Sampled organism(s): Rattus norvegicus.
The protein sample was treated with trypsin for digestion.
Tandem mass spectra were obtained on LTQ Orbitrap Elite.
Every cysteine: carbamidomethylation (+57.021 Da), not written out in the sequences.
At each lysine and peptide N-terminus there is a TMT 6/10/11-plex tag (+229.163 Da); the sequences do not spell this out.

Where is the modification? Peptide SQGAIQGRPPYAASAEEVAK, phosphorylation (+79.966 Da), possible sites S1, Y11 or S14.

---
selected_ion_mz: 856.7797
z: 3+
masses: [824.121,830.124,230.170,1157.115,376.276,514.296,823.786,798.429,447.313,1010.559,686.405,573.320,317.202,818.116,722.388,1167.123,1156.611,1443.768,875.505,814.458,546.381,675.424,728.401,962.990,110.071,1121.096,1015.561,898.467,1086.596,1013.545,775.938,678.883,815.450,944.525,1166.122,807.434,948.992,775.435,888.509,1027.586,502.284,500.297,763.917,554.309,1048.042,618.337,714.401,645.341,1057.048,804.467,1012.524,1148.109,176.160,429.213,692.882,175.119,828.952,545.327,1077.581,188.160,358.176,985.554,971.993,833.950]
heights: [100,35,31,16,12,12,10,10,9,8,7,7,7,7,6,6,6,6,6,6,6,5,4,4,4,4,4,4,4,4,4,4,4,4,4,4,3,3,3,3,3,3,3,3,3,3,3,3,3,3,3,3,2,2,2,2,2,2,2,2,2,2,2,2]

Result: site S14, SQGAIQGRPPYAAS[+79.9663]AEEVAK. Fits S14, not Y11: b11 2+ at 692.882, b12 2+ at 728.401 and b13 2+ at 763.917. Supporting ion data: b8 2+ at 514.296, b4 at 573.320 and b5 at 686.405. Fit: S14, not S1.

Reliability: firm
Identified fragments:
- cleaved tag, 230.170
- b1, 317.202
- internal PPY, 358.176
- y1, 376.276
- internal PPYA, 429.213
- y2, 447.313
- b3, 502.284
- b8 2+, 514.296
- a4, 545.327
- y3, 546.381
- b9-NH3 2+, 554.309
- b4, 573.320
- y4, 675.424
- b5, 686.405
- b11 2+, 692.882
- y12-H3PO4 2+, 722.388
- b12 2+, 728.401
- b13 2+, 763.917
- b14-H3PO4 2+, 798.429
- y5, 804.467
- b6, 814.458
- precursor-H3PO4 3+, 824.121
- y14-H3PO4 2+, 828.952
- b15-H3PO4 2+, 833.950
- y6, 875.505
- b16-H3PO4 2+, 898.467
- y7-H3PO4, 944.525
- b17-H3PO4 2+, 962.990
- b8-NH3, 1010.559
- b18-H3PO4 2+, 1012.524
- y18-H3PO4 2+, 1013.545
- y8-H3PO4, 1015.561
- b8, 1027.586
- b19-H3PO4 2+, 1048.042
- y19-H3PO4 2+, 1077.581
- y9-H3PO4, 1086.596
- y12-H3PO4, 1443.768